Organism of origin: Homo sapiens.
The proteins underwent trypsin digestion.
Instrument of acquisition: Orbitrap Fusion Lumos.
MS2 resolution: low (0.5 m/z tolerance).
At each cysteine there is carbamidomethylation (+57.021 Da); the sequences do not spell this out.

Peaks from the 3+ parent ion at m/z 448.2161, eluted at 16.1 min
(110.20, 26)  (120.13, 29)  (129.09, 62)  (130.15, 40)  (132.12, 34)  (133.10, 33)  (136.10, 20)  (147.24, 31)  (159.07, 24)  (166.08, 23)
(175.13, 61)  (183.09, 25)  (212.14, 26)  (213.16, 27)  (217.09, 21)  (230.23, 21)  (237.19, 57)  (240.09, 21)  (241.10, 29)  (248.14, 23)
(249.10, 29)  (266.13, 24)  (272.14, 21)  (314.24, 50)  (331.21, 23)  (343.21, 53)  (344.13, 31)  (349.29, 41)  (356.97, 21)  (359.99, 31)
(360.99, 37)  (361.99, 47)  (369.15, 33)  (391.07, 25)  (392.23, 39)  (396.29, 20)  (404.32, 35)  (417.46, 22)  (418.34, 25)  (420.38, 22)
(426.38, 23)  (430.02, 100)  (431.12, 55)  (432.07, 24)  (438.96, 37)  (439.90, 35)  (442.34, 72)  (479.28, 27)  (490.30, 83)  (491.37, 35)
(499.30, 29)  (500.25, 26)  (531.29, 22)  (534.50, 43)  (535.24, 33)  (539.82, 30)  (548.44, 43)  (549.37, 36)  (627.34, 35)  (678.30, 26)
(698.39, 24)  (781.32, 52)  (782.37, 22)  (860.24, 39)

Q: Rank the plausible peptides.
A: QEQVCAHFAPR, secure

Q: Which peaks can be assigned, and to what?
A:
| m/z | ion |
|---|---|
| 110.20 | Imm-H |
| 120.13 | Imm-F |
| 175.13 | y1 |
| 230.23 | a2 |
| 240.09 | b2-H2O |
| 241.10 | b2-NH3 |
| 272.14 | y2 |
| 314.24 | y5++ or b5-H2O++ |
| 343.21 | y3 |
| 418.34 | b7-H2O++ |
| 430.02 | y7++ |
| 442.34 | prec-H2O+++ |
| 479.28 | y8++ |
| 490.30 | y4 |
| 491.37 | y4 13C |
| 627.34 | y5 |
| 698.39 | y6 |